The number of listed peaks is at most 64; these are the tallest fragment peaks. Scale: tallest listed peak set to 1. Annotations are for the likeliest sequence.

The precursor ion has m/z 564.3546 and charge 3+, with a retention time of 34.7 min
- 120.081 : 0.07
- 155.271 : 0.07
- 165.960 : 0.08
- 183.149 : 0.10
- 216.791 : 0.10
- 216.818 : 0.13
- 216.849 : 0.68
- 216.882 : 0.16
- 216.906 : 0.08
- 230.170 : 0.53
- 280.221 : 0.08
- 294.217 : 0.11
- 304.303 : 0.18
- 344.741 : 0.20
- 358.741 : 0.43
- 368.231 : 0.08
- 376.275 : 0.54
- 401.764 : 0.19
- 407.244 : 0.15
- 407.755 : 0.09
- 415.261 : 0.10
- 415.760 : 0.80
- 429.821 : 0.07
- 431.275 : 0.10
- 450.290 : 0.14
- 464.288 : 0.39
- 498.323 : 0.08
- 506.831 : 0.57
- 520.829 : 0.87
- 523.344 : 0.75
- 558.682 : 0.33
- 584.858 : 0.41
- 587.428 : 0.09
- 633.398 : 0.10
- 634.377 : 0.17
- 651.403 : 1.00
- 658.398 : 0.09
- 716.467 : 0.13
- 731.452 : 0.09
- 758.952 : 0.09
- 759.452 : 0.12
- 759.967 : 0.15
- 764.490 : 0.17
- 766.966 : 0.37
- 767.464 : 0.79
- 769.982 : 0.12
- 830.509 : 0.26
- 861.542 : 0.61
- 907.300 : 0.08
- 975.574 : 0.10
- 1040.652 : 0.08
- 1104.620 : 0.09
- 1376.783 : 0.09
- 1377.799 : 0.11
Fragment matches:
* 376.275 = y1
* 523.344 = y2
* 651.403 = y3
* 764.490 = y4
* 861.542 = y5
* 431.275 = y5++
* 975.574 = y6
* 1104.620 = y7
* 587.428 = b1
* 294.217 = b1++
* 716.467 = b2
* 358.741 = b2++
* 830.509 = b3
* 415.760 = b3++
* 464.288 = b4++
* 1040.652 = b5
* 520.829 = b5++
* 584.858 = b6++
* 658.398 = b7++
* 634.377 = y3-NH3
* 407.244 = b3-NH3++
* 558.682 = precursor-NH3+++
* 120.081 = immonium F
* 230.170 = cleaved tag
Leading candidate: (tmt)-K(tmt)ENPLQFK(tmt)
Confidence: confident
PTMs: a TMT 6/10/11-plex tag on the N-terminus, a TMT 6/10/11-plex tag on K1 and a TMT 6/10/11-plex tag on K8 | Monoisotopic mass: 1690.0386 Da | Precursor mass error: +2.0 ppm | Matched intensity: 61% | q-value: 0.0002 | From protein: Radixin (Rdx, Q5PQK5) | Position in protein: 113-120 | Observed mass: 1690.042 Da

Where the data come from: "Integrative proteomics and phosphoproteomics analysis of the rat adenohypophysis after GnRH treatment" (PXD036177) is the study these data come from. Origin (species): Rattus norvegicus. Recorded for this sample: material: adenohypophysis; multiplexed conditions: negative control and GnRH (gonadorelin) treated. The protein sample was treated with trypsin for digestion. Data were collected with HCD fragmentation on Q Exactive HF.